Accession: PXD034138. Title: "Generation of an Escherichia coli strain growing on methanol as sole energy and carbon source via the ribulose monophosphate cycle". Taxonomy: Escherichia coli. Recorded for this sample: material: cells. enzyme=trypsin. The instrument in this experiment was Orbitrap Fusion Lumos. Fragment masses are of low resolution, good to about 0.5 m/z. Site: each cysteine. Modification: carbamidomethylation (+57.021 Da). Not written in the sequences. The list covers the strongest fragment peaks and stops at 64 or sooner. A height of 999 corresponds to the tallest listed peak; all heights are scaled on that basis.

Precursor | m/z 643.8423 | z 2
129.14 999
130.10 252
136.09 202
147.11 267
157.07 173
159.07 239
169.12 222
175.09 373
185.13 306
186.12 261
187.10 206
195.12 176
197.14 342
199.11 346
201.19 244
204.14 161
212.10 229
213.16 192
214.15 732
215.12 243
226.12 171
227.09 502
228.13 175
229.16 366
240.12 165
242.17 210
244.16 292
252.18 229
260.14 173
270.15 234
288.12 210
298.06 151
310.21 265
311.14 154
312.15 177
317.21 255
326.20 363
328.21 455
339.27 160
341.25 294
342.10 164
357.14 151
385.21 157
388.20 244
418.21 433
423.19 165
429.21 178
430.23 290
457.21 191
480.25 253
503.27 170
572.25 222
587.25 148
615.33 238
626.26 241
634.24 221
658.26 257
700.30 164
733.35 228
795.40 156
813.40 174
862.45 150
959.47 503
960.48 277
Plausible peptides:
#1 VNNPEVMDKLK | high
Modified residues: none | Chemical formula: C55H95N15O18S | Calculated monoisotopic mass: 1285.6700 Da | Error: +0.0 ppm | Share of listed intensity explained: 33% | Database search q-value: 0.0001 | Order taken from the database: V1-N2
Identified fragments:
129.14 999 y1-H2O
130.10 252 ?
136.09 202 ?
147.11 267 y1
157.07 173 ?
159.07 239 ?
169.12 222 ?
175.09 373 ?
185.13 306 ?
186.12 261 ?
187.10 206 ?
195.12 176 ?
197.14 342 b2-NH3
199.11 346 ?
201.19 244 ?
204.14 161 ?
212.10 229 ?
213.16 192 ?
214.15 732 b2
215.12 243 ?
226.12 171 ?
227.09 502 ?
228.13 175 ?
229.16 366 ?
240.12 165 ?
242.17 210 y2-H2O
244.16 292 ?
252.18 229 ?
260.14 173 y2
270.15 234 ?
288.12 210 ?
298.06 151 ?
310.21 265 b3-H2O
311.14 154 ?
312.15 177 ?
317.21 255 ?
326.20 363 ?
328.21 455 b3
339.27 160 ?
341.25 294 ?
342.10 164 ?
357.14 151 ?
385.21 157 ?
388.20 244 y3
418.21 433 ?
423.19 165 ?
429.21 178 ?
430.23 290 ?
457.21 191 ?
480.25 253 y8²⁺
503.27 170 y4
572.25 222 ?
587.25 148 ?
615.33 238 ?
626.26 241 ?
634.24 221 y5
658.26 257 ?
700.30 164 ?
733.35 228 y6
795.40 156 ?
813.40 174 ?
862.45 150 y7
959.47 503 y8
960.48 277 y8 iso1